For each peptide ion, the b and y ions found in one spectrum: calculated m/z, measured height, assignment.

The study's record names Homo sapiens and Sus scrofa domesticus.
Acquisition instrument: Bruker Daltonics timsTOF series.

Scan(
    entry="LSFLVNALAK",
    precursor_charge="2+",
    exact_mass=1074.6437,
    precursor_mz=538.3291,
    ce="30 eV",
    data={331.2340: (3223, "y3"), 348.1918: (2133, "b3"), 402.2711: (2891, "y4"), 461.2758: (1232, "b4"), 516.3140: (6685, "y5"), 615.3824: (10000, "y6"), 728.4665: (5024, "y7"), 745.4243: (2417, "b7"), 858.5084: (948, "b8"), 875.5349: (5547, "y8"), 929.5455: (2133, "b9"), 962.5670: (1659, "y9")}
)

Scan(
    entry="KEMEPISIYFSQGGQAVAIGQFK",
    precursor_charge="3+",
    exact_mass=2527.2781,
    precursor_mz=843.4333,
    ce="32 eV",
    data={479.2613: (8193, "y4"), 518.2279: (9468, "b4"), 645.8437: (10000, "y13^2+"), 663.3824: (5425, "y6"), 728.3647: (7979, "b6"), 755.8660: (6807, "b13^2+"), 762.4509: (5425, "y7"), 815.3968: (2874, "b7"), 833.4880: (7446, "y8"), 883.9246: (7236, "b16^2+"), 968.9773: (7021, "b18^2+")}
)

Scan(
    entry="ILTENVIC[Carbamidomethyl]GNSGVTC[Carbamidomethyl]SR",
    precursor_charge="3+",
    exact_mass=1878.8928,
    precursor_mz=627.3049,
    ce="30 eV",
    data={227.1754: (2299, "b2"), 383.6793: (10000, "y7^2+"), 523.2293: (8623, "y4"), 622.2977: (5747, "y5"), 670.3770: (7012, "b6"), 679.3192: (6436, "y6"), 766.3512: (1265, "y7"), 783.4611: (1035, "b7"), 937.4156: (4253, "y9"), 943.4918: (2759, "b8"), 1097.4463: (6323, "y10")}
)

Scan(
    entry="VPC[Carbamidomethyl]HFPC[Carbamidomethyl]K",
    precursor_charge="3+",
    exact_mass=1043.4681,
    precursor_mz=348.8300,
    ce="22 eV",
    data={307.1435: (5576, "y2"), 344.6654: (7705, "y5^2+"), 404.1962: (10000, "y3"), 424.6807: (6641, "y6^2+"), 473.2071: (6313, "y7^2+"), 551.2646: (4590, "y4"), 688.3235: (3853, "y5"), 848.3542: (4099, "y6")}
)

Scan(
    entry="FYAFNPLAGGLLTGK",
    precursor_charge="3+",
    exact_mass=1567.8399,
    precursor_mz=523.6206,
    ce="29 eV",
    data={305.1819: (7217, "y3"), 311.1390: (8784, "b2"), 382.1761: (4609, "b3"), 418.2660: (7563, "y4"), 463.7871: (6870, "y10^2+"), 529.2446: (5044, "b4"), 588.3715: (3914, "y6"), 643.2875: (9219, "b5"), 645.3930: (8784, "y7"), 716.4301: (10000, "y8"), 740.3402: (4348, "b6"), 829.5142: (5303, "y9"), 926.5670: (4175, "y10")}
)

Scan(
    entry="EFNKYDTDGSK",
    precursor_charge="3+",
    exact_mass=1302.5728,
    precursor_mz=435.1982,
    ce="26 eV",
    data={234.1448: (3508, "y2"), 254.1241: (7632, "y5^2+"), 291.1663: (7983, "y3"), 406.1932: (8857, "y4"), 507.2409: (6230, "y5"), 514.2382: (2456, "y9^2+"), 587.7724: (5264, "y10^2+"), 622.2679: (6055, "y6"), 785.3312: (10000, "y7")}
)

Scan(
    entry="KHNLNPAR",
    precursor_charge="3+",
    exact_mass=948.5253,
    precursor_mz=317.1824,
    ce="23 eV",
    data={246.1561: (1245, "y2"), 266.1612: (2864, "b2"), 343.2088: (10000, "y3"), 380.2041: (3154, "b3"), 457.2518: (1909, "y4"), 493.2881: (1826, "b4"), 570.3358: (2075, "y5")}
)

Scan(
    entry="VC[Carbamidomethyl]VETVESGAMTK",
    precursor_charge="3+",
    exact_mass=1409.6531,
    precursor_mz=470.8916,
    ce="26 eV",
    data={359.1747: (8804, "b3"), 411.7049: (10000, "y8^2+"), 488.2173: (7173, "b4"), 507.2596: (4456, "y5"), 576.2843: (978, "y11^2+"), 589.2650: (8369, "b5"), 594.2916: (7280, "y6"), 723.3342: (5654, "y7"), 1052.4928: (7607, "y10")}
)

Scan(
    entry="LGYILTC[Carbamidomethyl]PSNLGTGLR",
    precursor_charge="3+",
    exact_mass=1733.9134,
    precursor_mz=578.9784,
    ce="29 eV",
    data={334.1761: (5215, "b3"), 345.2245: (5532, "y3"), 446.2722: (10000, "y4"), 447.2602: (5747, "b4"), 457.7563: (7871, "y9^2+"), 503.2936: (6064, "y5"), 560.3442: (3191, "b5"), 616.3777: (6704, "y6"), 661.3920: (7339, "b6"), 730.4206: (5957, "y7"), 817.4526: (7979, "y8"), 821.4226: (5107, "b7"), 914.5054: (4893, "y9"), 1074.5360: (2446, "y10"), 1119.5503: (2340, "b10")}
)

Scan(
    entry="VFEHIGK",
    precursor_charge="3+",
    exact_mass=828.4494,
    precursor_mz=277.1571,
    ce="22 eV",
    data={204.1343: (6689, "y2"), 247.1441: (5894, "b2"), 317.2183: (6890, "y3"), 454.2773: (10000, "y4"), 583.3198: (4570, "y5")}
)

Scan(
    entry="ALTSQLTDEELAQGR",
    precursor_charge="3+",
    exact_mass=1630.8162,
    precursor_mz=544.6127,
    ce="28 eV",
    data={286.1761: (6245, "b3"), 360.1990: (3704, "y3"), 431.2361: (3599, "y4"), 459.2198: (2380, "y8^2+"), 501.2668: (5713, "b5"), 544.3202: (10000, "y5"), 614.3508: (476, "b6"), 673.3628: (4443, "y6"), 715.3985: (2593, "b7"), 802.4053: (2910, "y7"), 917.4323: (3440, "y8"), 959.4680: (2698, "b9"), 1018.4800: (2380, "y9"), 1088.5106: (1852, "b10"), 1131.5641: (1904, "y10"), 1259.6227: (1058, "y11")}
)

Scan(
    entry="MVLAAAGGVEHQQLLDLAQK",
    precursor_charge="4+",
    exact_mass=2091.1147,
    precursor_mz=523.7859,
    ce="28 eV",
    data={275.1714: (4565, "y2"), 344.2002: (3872, "b3"), 344.2054: (3064, "y6^2+"), 346.2085: (7515, "y3"), 415.2374: (2600, "b4"), 459.2926: (3064, "y4"), 486.2745: (2023, "b5"), 574.3195: (10000, "y5"), 597.3355: (3296, "y10^2+"), 687.4036: (3757, "y6"), 739.9017: (2659, "y13^2+"), 768.4125: (5723, "y14^2+"), 800.4876: (5259, "y7"), 928.5462: (1329, "y8"), 1036.5244: (520, "b11")}
)

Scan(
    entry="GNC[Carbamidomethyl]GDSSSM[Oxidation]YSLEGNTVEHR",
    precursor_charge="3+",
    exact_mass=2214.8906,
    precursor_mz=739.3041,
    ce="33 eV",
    data={321.1719: (7544, "y5^2+"), 378.1934: (8477, "y6^2+"), 441.2205: (5508, "y3"), 540.2889: (6440, "y4"), 652.8151: (10000, "y11^2+"), 755.3795: (1864, "y6"), 812.4009: (4238, "y7"), 813.3649: (4238, "y14^2+"), 856.8809: (5083, "y15^2+"), 914.3943: (6865, "y16^2+"), 941.4435: (4407, "y8"), 942.9051: (4153, "y17^2+"), 1022.9204: (4575, "y18^2+"), 1054.5276: (4407, "y9"), 1075.3456: (3052, "b10")}
)

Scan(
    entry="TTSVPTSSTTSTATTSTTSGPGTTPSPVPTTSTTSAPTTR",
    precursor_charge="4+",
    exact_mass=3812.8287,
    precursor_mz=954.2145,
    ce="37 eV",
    data={389.2031: (3711, "b4"), 474.2671: (4697, "y4"), 545.3042: (6211, "y5"), 610.8095: (6440, "y12^2+"), 632.3362: (10000, "y6"), 660.3437: (3560, "y13^2+"), 708.8701: (8257, "y14^2+"), 733.3839: (3181, "y7"), 800.9125: (5532, "y16^2+"), 834.4316: (4622, "y8"), 851.4363: (6060, "y17^2+"), 862.4153: (833, "b9"), 901.9601: (5684, "y18^2+"), 921.4636: (4697, "y9"), 963.4630: (1439, "b10"), 978.9973: (4167, "y20^2+"), 1007.5080: (4395, "y21^2+"), 1022.5113: (3408, "y10"), 1051.0240: (6211, "y22^2+"), 1123.5590: (4849, "y11"), 1152.0717: (4470, "y24^2+"), 1220.6117: (2424, "y12"), 1296.6354: (4167, "y27^2+")}
)